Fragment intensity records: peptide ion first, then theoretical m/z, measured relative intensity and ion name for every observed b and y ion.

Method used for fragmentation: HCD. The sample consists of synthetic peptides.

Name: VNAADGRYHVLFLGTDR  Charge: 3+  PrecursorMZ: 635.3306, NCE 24
[175.119:100] (y1)
[214.119:390] (b2)
[285.156:180] (b3)
[356.193:30] (b4)
[391.194:30] (y3)
[448.215:390] (y4)
[460.764:30] (y8++)
[471.220:40] (b5)
[492.736:559] (b9++)
[529.293:40] (y9++)
[542.270:879] (b10++)
[561.299:300] (y5)
[598.812:649] (b11++)
[672.346:400] (b12++)
[708.367:559] (y6)
[717.386:280] (y12++)
[728.888:250] (b13++)
[757.399:40] (b14++)
[774.900:330] (y13++)
[810.418:509] (y14++)
[821.452:609] (y7)
[845.937:999] (y15++)
[847.406:40] (b8)
[865.436:80] (b16++)
[902.958:430] (y16++)
[920.520:130] (y8)
[984.465:90] (b9)

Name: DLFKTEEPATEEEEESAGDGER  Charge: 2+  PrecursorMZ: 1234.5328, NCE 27
[175.119:100] (y1)
[229.118:140] (b2)
[361.183:669] (y3)
[376.187:170] (b3)
[476.210:30] (y4)
[504.282:120] (b4)
[533.231:100] (y5)
[604.269:70] (y6)
[605.329:170] (b5)
[691.301:170] (y7)
[734.372:250] (b6)
[820.343:100] (y8)
[863.415:709] (b7)
[949.386:90] (y9)
[960.467:30] (b8)
[1031.504:70] (b9)
[1046.943:370] (y19++)
[1078.428:90] (y10)
[1120.477:210] (y20++)
[1132.552:70] (b10)
[1177.019:240] (y21++)
[1207.471:140] (y11)
[1261.595:50] (b11)
[1336.514:80] (y12)
[1390.637:40] (b12)
[1437.561:90] (y13)
[1508.598:60] (y14)
[1519.680:20] (b13)
[1605.651:999] (y15)
[1648.722:20] (b14)
[1734.694:170] (y16)
[1777.765:30] (b15)
[1863.736:110] (y17)
[1964.784:190] (y18)

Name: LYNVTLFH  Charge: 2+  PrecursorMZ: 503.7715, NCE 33
[156.077:999] (y1)
[277.155:220] (b2)
[303.145:659] (y2)
[391.198:130] (b3)
[416.229:200] (y3)
[517.277:370] (y4)
[591.314:20] (b5)
[616.345:160] (y5)
[730.388:480] (y6)
[893.452:140] (y7)

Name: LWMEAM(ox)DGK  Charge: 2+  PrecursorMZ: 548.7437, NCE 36
[147.113:793] (y1)
[204.134:391] (y2)
[300.171:598] (b2)
[319.161:330] (y3)
[466.197:196] (y4)
[537.234:494] (y5)
[666.276:412] (y6)
[797.317:999] (y7)
[983.396:72] (y8)